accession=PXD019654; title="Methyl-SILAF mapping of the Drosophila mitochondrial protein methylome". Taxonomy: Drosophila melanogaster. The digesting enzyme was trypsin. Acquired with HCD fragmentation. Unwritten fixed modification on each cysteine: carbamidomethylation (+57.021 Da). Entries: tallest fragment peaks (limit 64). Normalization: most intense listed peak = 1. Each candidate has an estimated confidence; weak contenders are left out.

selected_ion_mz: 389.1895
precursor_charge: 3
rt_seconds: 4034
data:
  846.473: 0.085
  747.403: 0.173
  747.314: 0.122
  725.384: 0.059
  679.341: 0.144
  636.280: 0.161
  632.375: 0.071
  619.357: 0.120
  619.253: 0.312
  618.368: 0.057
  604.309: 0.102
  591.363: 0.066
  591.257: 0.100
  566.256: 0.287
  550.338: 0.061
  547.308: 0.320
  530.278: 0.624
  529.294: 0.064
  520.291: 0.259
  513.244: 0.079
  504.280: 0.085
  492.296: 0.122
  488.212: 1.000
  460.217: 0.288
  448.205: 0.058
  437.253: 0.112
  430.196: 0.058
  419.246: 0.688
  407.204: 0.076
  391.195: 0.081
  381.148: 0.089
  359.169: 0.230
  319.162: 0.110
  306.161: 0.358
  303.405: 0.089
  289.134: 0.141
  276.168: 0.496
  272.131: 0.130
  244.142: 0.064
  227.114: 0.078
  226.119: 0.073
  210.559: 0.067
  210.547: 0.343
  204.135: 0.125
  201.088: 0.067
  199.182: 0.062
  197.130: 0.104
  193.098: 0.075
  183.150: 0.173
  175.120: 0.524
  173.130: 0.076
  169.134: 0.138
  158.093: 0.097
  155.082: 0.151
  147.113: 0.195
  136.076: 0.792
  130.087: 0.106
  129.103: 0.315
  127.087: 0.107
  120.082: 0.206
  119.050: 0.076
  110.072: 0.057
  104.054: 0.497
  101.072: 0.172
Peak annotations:
ion	m/z
y1	175.120
y2	306.161
y3	419.246
y4	547.308
b2	244.142
b3	359.169
b4	488.212
b5	619.253
b6	747.314
y1-NH3	158.093
y2-NH3	289.134
y4-H2O	529.294
y4-NH3	530.278
b2-NH3	227.114
a4	460.217
a5	591.257
Q immonium	101.072
M immonium	104.054
Proposed peptides:
1. SRDEMQLMR (prob. 0.99)
Modifications: none
Precursor error: +7.5 ppm
Bonds covered: 7 of 8
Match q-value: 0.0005
Protein's organism: Drosophila melanogaster
Neutral mass: 1164.547 Da
Stretches of unproven order: S1-R2
Likely also present: YGPVDKLDTR, charge 3, m/z 388.54; its peaks: y2 276.168, y3 391.195, y4 504.280, y5 632.375, y6 747.403, y7 846.473